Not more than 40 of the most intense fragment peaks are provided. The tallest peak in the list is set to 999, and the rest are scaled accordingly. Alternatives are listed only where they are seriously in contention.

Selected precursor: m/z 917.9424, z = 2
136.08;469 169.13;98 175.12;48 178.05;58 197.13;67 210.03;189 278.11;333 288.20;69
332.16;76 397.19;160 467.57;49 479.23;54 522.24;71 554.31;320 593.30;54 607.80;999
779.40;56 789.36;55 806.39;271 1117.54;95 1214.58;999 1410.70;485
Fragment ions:
ion	m/z
immonium Y	136.08
int. PV-CO	169.13
y1	175.12
int. PV	197.13
b3	278.11
y2	288.20
b5	522.24
y4	554.31
y10++	607.80
y13++	779.40
y6-NH3	789.36
y6	806.39
y9	1117.54
y10	1214.58
y12	1410.70
Suggested sequence: GGYFPVPPVDHDHEIR - 0.90
PTMs: none; Calculated mass: 1833.8798 Da; Mass error: -5.2 ppm; Matched intensity: 87%; Backbone bonds with an ion: 9 of 15; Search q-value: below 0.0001; Measured neutral mass: 1833.870 Da; Order not fixed by the main ion series: G1-Y3, P8-D10, H11-D12, H13-E14

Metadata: The specimen is from Pseudomonas aeruginosa PAO1. Cells lysed by sonication; protein precipitated with ammonium acetate in methanol, reduced, alkylated and digested with trypsin; nanoLC-MS/MS on an EASY-nLC 1000 with a Q Exactive Plus, label-free shotgun proteomics. The protease here was trypsin.